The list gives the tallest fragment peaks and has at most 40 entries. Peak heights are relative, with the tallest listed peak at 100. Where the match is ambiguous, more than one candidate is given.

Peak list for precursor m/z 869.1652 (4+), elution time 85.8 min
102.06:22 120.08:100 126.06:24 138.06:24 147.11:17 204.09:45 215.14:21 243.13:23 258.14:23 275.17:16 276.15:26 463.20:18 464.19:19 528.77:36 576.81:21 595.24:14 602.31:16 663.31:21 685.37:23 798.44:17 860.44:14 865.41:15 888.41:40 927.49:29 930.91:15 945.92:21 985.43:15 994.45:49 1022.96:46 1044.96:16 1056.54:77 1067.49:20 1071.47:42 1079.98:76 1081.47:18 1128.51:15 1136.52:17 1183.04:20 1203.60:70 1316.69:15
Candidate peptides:
- TNRLAELEEFINGPNNAHIQQVGDRCYDEK	90%
Modified residues: none; Elemental formula: C147H229N45O51S; Calculated monoisotopic mass: 3472.6430 Da; Explained intensity: 48%; Cleavages seen: 9 of 29; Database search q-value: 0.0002; Neutral mass: 3472.632 Da; Residues whose order the peaks leave open: T1-E6, N12-N15, N16-D28
Assignments: 102.06 [imm E] | 120.08 [imm F] | 147.11 [y1+] | 215.14 [int(EL-CO)] | 243.13 [int(EL)] | 258.14 [y2-H2O+] | 276.15 [y2+] | 528.77 [b9++] | 602.31 [b10++] | 685.37 [b6+] | 798.44 [b7+] | 888.41 [y15++] | 927.49 [b8+] | 1056.54 [b9+] | 1203.60 [b10+] | 1316.69 [b11+]

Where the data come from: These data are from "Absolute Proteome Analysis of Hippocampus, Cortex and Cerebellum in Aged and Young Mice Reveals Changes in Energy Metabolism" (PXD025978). Sample organism: Mus musculus. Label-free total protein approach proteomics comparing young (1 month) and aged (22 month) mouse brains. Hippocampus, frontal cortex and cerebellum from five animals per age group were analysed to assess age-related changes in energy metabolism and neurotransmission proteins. Brain regions lysed in SDS; MED FASP digestion with LysC then trypsin without cysteine alkylation; LC-MS/MS on Q Exactive HF; MaxQuant analysis with total protein approach quantification. The sample: strain: C57BL/10J; extract: SDS lysate, MED FASP LysC and trypsin digest. For digestion, trypsin was used. Run on Q Exactive HF, fragmented with HCD.